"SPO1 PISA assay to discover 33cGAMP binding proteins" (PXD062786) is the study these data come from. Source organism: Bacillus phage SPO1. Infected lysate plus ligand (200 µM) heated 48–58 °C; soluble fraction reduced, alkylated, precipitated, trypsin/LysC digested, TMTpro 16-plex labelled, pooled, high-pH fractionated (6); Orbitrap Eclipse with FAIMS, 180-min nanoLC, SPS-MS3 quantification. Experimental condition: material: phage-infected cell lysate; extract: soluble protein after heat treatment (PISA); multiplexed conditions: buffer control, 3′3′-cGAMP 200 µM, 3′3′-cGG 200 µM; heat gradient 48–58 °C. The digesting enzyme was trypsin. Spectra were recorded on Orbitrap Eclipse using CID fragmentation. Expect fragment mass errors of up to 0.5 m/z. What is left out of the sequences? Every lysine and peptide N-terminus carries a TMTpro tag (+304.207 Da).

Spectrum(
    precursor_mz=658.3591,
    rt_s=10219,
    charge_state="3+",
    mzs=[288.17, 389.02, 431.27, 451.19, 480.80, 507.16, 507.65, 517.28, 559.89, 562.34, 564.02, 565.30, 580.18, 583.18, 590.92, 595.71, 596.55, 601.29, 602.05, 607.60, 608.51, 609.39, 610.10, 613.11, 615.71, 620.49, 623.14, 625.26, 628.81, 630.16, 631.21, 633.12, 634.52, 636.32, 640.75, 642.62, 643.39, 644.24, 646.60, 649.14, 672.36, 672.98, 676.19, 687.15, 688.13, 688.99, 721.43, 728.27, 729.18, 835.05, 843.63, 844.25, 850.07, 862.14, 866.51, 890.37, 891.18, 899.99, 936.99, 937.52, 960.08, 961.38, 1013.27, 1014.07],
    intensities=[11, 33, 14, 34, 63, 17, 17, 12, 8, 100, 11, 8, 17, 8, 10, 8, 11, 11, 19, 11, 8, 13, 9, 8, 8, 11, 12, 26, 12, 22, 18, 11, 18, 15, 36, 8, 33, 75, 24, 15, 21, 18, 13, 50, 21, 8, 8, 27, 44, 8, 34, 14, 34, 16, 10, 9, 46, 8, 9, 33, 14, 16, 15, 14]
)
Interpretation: QIEADVYYGIQTLR, 0.99
Mods: only the fixed ones
Calculated mass: 1972.0590 Da
Mass error: -1.8 ppm
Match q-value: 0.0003
Stretches of unproven order: Q1-V6
Matched peaks: 562.34 is b7++, 644.24 is b8++, 687.15 is y6, 729.18 is b10++ or b4-NH3, 843.63 is b12++, 850.07 is y7, 389.02 is y3, 728.27 is b4-H2O, 630.16 is y5, 672.36 is b9++, 688.13 is y6 13C, 507.16 is y8++, 1013.27 is y8, 844.25 is b5-NH3, 517.28 is y4, 288.17 is y2, 899.99 is b13++